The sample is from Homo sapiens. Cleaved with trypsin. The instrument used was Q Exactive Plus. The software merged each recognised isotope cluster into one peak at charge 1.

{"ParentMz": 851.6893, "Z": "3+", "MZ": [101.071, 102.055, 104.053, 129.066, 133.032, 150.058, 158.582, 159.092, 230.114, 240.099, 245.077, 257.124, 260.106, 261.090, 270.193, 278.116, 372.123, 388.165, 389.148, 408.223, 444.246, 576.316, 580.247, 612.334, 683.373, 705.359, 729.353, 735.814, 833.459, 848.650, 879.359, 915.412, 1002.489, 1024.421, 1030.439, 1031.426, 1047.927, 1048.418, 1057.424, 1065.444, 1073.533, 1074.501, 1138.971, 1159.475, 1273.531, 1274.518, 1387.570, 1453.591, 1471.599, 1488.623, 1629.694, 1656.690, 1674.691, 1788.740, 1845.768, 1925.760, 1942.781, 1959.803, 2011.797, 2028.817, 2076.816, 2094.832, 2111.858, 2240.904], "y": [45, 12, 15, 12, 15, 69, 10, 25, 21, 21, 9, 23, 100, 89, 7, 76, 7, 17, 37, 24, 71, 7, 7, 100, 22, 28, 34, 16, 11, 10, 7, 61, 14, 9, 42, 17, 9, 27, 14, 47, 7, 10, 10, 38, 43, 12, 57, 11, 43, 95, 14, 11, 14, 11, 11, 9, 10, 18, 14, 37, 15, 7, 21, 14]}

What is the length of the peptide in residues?
Number of residues: 22.

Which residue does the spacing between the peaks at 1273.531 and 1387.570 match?
That is a gap of 114.039, so it matches asparagine (N) (residue mass 114.043).

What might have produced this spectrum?
LRTQDDGEDENNTWNGNSTQQM, probability 99%

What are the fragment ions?
150.058 [y1], 278.116 [y2], 879.359 [y8], 1065.444 [y9], 270.193 [b2], 729.353 [b6], 915.412 [b8], 1030.439 [b9], 1159.475 [b10], 580.247 [b10^2+], 1273.531 [b11], 1387.570 [b12], 1488.623 [b13], 1674.691 [b14], 1788.740 [b15], 1845.768 [b16], 1959.803 [b17], 260.106 [y2-H2O], 261.090 [y2-NH3], 388.165 [y3-H2O], 389.148 [y3-NH3], 1048.418 [y9-NH3], 1471.599 [b13-NH3], 735.814 [b13-H2O^2+], 1656.690 [b14-H2O], 1942.781 [b17-NH3], 2028.817 [b18-H2O], 230.114 [int(TQ)], 245.077 [int(ED)], 257.124 [int(QQ)], 101.071 [Imm-Q], 102.055 [Imm-E], 104.053 [Imm-M], 159.092 [Imm-W]

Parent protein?
UBX domain-containing protein 4 (UBXN4, Q92575), residues 487 to 508.

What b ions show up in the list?
b2, b6, b8, b9, b10, b11, b12, b13, b14, b15, b16 and b17.